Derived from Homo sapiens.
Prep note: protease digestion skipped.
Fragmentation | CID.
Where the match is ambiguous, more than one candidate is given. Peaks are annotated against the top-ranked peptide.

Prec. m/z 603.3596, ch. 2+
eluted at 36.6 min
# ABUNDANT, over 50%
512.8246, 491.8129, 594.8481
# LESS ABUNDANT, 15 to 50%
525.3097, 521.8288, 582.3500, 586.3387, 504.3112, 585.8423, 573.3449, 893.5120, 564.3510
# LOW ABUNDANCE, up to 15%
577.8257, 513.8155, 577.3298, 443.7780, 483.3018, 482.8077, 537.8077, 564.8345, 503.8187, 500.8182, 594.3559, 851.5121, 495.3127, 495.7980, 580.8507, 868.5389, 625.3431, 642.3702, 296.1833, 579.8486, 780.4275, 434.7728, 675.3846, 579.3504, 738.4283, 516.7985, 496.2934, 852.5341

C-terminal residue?
Y (tyrosine).

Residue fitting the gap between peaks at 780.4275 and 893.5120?
Difference 113.0845, in line with leucine or isoleucine (L/I) (residue mass 113.0841).

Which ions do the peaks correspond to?
512.8246 b8²⁺, 594.8481 parent-NH3²⁺, 525.3097 y8²⁺, 504.3112 b8-NH3²⁺, 893.5120 y7, 564.3510 y4, 503.8187 b8-H2O²⁺, 594.3559 parent-H2O²⁺, 851.5121 b7-NH3, 495.3127 b4-H2O, 868.5389 b7, 625.3431 b5-NH3, 642.3702 b5, 296.1833 b2-NH3, 780.4275 y6, 434.7728 b7²⁺, 675.3846 y5-H2O, 738.4283 b6-NH3, 516.7985 y8-NH3²⁺

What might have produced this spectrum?
1. RRLSELLRY [very high]

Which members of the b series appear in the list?
b5, b7 and b8.

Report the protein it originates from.
Heat shock protein HSP 90-beta (HSP90AB1, P08238), residues 449 to 457.